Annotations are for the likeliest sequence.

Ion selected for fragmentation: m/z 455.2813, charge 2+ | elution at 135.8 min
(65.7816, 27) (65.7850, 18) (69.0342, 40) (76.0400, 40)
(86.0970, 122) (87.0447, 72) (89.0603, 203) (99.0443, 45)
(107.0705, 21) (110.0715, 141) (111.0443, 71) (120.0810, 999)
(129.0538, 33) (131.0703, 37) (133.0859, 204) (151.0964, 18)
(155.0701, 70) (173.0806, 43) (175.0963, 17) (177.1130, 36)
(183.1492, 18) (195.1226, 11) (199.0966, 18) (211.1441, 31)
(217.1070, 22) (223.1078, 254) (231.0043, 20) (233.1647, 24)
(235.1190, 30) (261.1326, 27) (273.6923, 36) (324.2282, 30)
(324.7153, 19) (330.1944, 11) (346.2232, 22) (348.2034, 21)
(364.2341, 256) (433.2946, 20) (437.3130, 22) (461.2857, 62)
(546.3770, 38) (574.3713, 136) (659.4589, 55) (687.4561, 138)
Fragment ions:
y1 76.0400
Imm-L/I 86.0970
Imm-H 110.0715
Imm-F 120.0810
PI-CO internal 183.1492
PI internal 211.1441
y2 223.1078
HP internal 235.1190
PIL internal 324.2282
b3-H2O 346.2232
LHP internal 348.2034
b3 364.2341
a4 433.2946
b4 461.2857
a5 546.3770
b5 574.3713
a6 659.4589
b6 687.4561
Match: LLHPILFG
Estimated probability: 95%
Elemental formula: C46H72N10O9
Calculated mass: 908.5484 Da
Matched intensity: 67%
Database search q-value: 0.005
Termini: one end was not made by the enzyme

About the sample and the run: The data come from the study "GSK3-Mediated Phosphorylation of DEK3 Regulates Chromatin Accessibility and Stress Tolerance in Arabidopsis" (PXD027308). Organism: Arabidopsis thaliana. The peptides come from proteins digested with trypsin. The mass spectrometer used was Q Exactive, with HCD as the fragmentation method.